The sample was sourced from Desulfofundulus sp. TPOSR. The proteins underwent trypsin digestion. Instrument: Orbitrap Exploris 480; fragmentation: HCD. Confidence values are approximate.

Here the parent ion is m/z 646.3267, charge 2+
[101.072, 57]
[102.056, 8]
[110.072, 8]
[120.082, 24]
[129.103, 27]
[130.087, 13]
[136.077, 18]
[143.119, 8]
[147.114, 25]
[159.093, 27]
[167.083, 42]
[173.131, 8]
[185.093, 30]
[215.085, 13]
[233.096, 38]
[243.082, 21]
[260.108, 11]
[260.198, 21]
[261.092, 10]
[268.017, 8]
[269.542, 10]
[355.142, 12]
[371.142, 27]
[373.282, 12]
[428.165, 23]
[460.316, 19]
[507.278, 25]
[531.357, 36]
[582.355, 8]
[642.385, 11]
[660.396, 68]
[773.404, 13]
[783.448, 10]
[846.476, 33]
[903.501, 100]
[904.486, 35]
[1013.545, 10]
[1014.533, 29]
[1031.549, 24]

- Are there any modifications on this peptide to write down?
  No reportable modification.

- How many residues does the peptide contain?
  A total of 11 residues.

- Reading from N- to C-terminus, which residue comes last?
  Lysine, written K.

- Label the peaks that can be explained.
  y8 at 903.50 | y6 at 660.40 | immonium Q at 101.07 | a2 at 233.10 | y5 at 531.36 | y7 at 846.48 | y9-NH3 at 1014.53 | b3-H2O at 371.14 | immonium W at 159.09 | y1-H2O at 129.10 | y1 at 147.11 | y9-H2O^2+ at 507.28 | y9 at 1031.55 | b4-H2O at 428.17 | b2-H2O at 243.08 | y2 at 260.20 | y4 at 460.32 | y1-NH3 at 130.09 | y3 at 373.28 | y6-H2O at 642.39 | int(MQ) at 260.11 | b2 at 261.09 | y9-H2O at 1013.55 | a1 at 102.06

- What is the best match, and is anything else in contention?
  - EMQGWEASLLK | 0.99

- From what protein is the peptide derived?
  Indolepyruvate oxidoreductase subunit IorA (SAMN02745219_00227, A0A1M6APK7, Desulfofundulus thermosubterraneus), residues 252 to 262.

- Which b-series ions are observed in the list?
  b2.